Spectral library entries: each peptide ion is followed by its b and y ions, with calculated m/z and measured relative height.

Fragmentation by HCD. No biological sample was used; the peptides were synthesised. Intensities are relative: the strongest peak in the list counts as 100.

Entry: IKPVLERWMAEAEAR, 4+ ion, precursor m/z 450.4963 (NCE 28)
175.119 | 17 <y1>;
223.622 | 10 <y4(2+)>;
242.186 | 29 <b2>;
246.156 | 63 <y2>;
276.199 | 1 <b5(2+)>;
341.543 | 2 <b8(3+)>;
375.199 | 60 <y3>;
385.223 | 2 <b9(3+)>;
438.307 | 3 <b4>;
446.236 | 100 <y4>;
511.811 | 5 <b8(2+)>;
519.933 | 16 <y13(3+)>;
560.272 | 4 <y9(2+)>;
562.631 | 4 <y14(3+)>;
575.278 | 49 <y5>;
577.331 | 31 <b9(2+)>;
612.850 | 30 <b10(2+)>;
624.793 | 19 <y10(2+)>;
646.315 | 15 <y6>;
677.371 | 15 <b11(2+)>;
681.335 | 23 <y11(2+)>;
712.890 | 2 <b12(2+)>;
730.869 | 9 <y12(2+)>;
779.396 | 3 <y13(2+)>

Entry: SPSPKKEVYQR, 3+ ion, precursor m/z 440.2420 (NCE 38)
175.119 | 32 <y1>;
185.092 | 55 <b2>;
233.624 | 3 <y3(2+)>;
272.124 | 5 <b3>;
303.178 | 20 <y2>;
313.187 | 10 <b6(2+)>;
411.727 | 11 <y6(2+)>;
466.241 | 67 <y3>;
475.775 | 31 <y7(2+)>;
524.301 | 46 <y8(2+)>;
565.309 | 58 <y4>;
567.817 | 36 <y9(2+)>;
572.803 | 8 <b10(2+)>;
616.343 | 2 <y10(2+)>;
694.352 | 84 <y5>;
822.447 | 100 <y6>;
950.542 | 25 <y7>;
1047.595 | 5 <y8>;
1134.627 | 2 <y9>

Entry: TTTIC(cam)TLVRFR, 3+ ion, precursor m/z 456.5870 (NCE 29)
203.103 | 11 <b2>;
322.187 | 2 <y2>;
396.248 | 5 <y6(2+)>;
476.263 | 33 <y7(2+)>;
532.805 | 31 <y8(2+)>;
583.329 | 100 <y9(2+)>;
633.853 | 18 <y10(2+)>;
791.489 | 1 <y6>;
951.519 | 2 <y7>

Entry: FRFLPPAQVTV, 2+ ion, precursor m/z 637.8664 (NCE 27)
118.086 | 3 <y1>;
219.134 | 56 <y2>;
304.177 | 3 <b2>;
318.202 | 6 <y3>;
331.195 | 15 <b5(2+)>;
379.721 | 18 <b6(2+)>;
415.240 | 20 <b7(2+)>;
446.261 | 2 <y4>;
451.245 | 4 <b3>;
479.269 | 72 <b8(2+)>;
528.803 | 45 <b9(2+)>;
564.329 | 85 <b4>;
579.327 | 34 <b10(2+)>;
614.351 | 4 <y6>;
661.382 | 12 <b5>;
711.404 | 46 <y7>;
758.435 | 2 <b6>;
829.472 | 47 <b7>;
957.531 | 100 <b8>;
1056.599 | 55 <b9>;
1157.647 | 2 <b10>

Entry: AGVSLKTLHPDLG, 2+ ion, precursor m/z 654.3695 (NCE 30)
129.066 | 4 <b2>;
189.123 | 9 <y2>;
228.134 | 11 <b3>;
315.166 | 18 <b4>;
326.177 | 23 <y6(2+)>;
401.203 | 85 <y4>;
428.250 | 11 <b5>;
454.272 | 8 <b9(2+)>;
538.262 | 9 <y5>;
540.806 | 18 <y10(2+)>;
560.311 | 100 <b11(2+)>;
616.854 | 31 <b12(2+)>;
618.851 | 13 <y12(2+)>;
752.394 | 9 <y7>;
770.477 | 15 <b8>;
880.489 | 18 <y8>;
907.536 | 72 <b9>;
993.573 | 8 <y9>;
1080.605 | 19 <y10>